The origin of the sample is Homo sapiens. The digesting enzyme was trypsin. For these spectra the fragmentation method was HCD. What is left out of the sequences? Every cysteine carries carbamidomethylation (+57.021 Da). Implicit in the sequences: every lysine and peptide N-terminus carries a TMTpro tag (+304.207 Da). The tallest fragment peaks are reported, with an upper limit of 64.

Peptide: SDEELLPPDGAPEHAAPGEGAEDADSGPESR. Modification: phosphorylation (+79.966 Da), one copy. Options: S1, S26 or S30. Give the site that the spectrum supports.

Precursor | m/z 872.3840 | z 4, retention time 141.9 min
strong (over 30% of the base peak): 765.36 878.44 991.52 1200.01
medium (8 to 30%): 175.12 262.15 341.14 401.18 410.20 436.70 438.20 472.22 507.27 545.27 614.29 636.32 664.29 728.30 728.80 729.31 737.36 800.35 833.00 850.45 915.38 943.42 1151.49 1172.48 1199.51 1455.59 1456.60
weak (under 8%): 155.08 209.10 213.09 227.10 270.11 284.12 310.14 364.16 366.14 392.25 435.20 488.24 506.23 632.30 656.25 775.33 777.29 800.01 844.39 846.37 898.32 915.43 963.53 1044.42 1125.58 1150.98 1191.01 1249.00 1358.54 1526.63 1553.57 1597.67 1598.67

The modified residue is S26: SDEELLPPDGAPEHAAPGEGAEDADS(ph)GPESR. Fits S26, not S30: y2+ at 262.15, y4+ at 488.24 and y5+ at 545.27. Looking at b4+ at 765.36, b5+ at 878.44 and b6+ at 991.52, the match is with S26, not with S1.

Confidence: 0.99
Annotation:
155.08 int. PG
175.12 y1+
209.10 int. HA
213.09 int. PD
227.10 int. PE
262.15 y2+
270.11 int. PDG
284.12 int. PGE
310.14 int. PPD
341.14 int. PDGA
364.16 int. PEH
392.25 b1+
435.20 int. APEH
438.20 int. PPDGA
488.24 y4+
506.23 int. PEHAA
507.27 b2+
545.27 y5+
614.29 y6-H3PO4+
636.32 b3+
728.30 y15-H3PO4++
728.80 y15-H3PO4++ 13C
729.31 y7-H3PO4+
737.36 a4+
765.36 b4+
777.29 y15++
800.35 y8-H3PO4+
850.45 a5+
878.44 b5+
898.32 y8+
915.38 y9-H3PO4+
963.53 a6+
991.52 b6+
1044.42 y10-H3PO4+
1150.98 y24-H3PO4++
1151.49 y24-H3PO4++ 13C
1172.48 y12-H3PO4+
1199.51 y25-H3PO4++
1358.54 y14-H3PO4+
1455.59 y15-H3PO4+
1456.60 y15-H3PO4+ 13C
1526.63 y16-H3PO4+
1553.57 y15+
1597.67 y17-H3PO4+
1598.67 y17-H3PO4+ 13C